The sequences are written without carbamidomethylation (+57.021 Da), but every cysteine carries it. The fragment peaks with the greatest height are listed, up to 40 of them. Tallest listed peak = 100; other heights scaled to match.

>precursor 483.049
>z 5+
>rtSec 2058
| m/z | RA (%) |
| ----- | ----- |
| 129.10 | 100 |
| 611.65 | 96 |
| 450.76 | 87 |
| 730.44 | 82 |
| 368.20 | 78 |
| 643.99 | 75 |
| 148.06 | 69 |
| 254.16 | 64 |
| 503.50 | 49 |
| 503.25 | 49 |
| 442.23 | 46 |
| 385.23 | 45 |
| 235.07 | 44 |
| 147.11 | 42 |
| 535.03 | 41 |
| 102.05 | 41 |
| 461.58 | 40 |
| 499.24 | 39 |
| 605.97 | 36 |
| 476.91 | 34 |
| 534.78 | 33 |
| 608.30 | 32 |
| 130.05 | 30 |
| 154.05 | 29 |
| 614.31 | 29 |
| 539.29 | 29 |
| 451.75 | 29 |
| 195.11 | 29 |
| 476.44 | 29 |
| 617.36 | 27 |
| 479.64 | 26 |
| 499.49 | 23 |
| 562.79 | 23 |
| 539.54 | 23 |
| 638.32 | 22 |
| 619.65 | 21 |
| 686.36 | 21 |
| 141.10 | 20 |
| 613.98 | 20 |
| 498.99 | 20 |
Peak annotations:
- 148.06: y_1 +E
- 611.65: y_17 3+
- 643.99: y_18 3+ +P
- 254.16: b_2 +RP
- 368.20: b_3 +N
- 686.36: b_12 2+
- 613.98: b_17 3+
- 130.05: y_1-H2O
- 479.64: parent-NH3 5+
- 102.05: E immonium
- 614.31: b_17 3+ isotope
Leading candidate: RPNNPPRPQGEKPAGNEKPAQE
Confidence: very likely, 90%
Calculated mass: 2410.2102 Da | Bond coverage: 7 of 21 | Precursor neutral mass: 2410.209 Da

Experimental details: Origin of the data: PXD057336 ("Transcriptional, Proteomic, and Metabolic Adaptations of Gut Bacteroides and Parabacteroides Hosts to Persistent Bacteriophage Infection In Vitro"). enzyme=trypsin. Recorded with HCD fragmentation (instrument: Orbitrap Exploris 480).